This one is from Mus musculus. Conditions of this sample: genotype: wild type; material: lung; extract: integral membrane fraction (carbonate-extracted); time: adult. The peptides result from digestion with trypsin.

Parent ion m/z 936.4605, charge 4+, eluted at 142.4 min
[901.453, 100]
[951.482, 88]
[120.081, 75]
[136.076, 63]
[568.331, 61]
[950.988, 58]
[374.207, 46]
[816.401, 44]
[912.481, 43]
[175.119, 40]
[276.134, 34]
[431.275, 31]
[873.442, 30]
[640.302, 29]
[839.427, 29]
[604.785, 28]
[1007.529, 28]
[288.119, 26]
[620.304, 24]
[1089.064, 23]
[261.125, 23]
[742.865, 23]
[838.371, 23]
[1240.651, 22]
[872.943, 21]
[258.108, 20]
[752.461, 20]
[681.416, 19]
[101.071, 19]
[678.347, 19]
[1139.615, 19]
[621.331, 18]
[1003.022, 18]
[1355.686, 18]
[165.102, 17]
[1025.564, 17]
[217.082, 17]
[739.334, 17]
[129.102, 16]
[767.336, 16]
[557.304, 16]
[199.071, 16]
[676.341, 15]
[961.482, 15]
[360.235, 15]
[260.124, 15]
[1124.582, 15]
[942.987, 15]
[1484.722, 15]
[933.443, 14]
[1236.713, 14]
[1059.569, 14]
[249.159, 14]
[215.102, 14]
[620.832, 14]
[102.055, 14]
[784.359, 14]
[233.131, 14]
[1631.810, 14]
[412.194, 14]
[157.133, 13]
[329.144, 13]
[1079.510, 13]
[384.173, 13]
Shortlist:
- FQSSAVM[Oxidation]ALQEASEAYLVGLFEDTNLC[Carbamidomethyl]AIHAK[Carbamidomethyl]R - 90%
Modifications: oxidation on M7, carbamidomethylation on C27 and carbamidomethylation on K32
Calculated monoisotopic mass: 3741.8131 Da
Error: -0.1 ppm
Matched intensity: 74%
Bonds covered: 24 of 32
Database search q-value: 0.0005
Precursor neutral mass: 3741.813 Da
Residues whose order the peaks leave open: F1-Q2, S3-V6, L9-Q10, E11-E14
Peak identities: 101.071 imm. Q, 102.055 imm. E, 120.081 imm. F, 136.076 imm. Y, 175.119 y(1)+, 199.071 SE-H2O internal, 217.082 SE internal, 258.108 QE internal, 276.134 b(2)+, 288.119 EAS internal, 329.144 QEA internal, 360.235 y(2)+, 431.275 y(3)+, 568.331 y(4)+, 620.304 b(6)+, 620.832 y(10)++, 621.331 y(10)++ isotope, 678.347 y(11)++, 681.416 y(5)+, 742.865 y(12)++, 752.461 y(6)+, 767.336 b(7)+, 816.401 y(13)++, 838.371 b(8)+, 872.943 y(14)++, 873.442 y(14)++ isotope, 901.453 y(15)++, 912.481 y(7)+, 933.443 b(9)-H2O+, 950.988 y(16)++, 951.482 y(16)++ isotope, 1007.529 y(17)++, 1025.564 y(8)+, 1079.510 b(10)+, 1089.064 y(18)++, 1124.582 y(19)++, 1139.615 y(9)+, 1240.651 y(10)+, 1355.686 y(11)+, 1484.722 y(12)+, 1631.810 y(13)+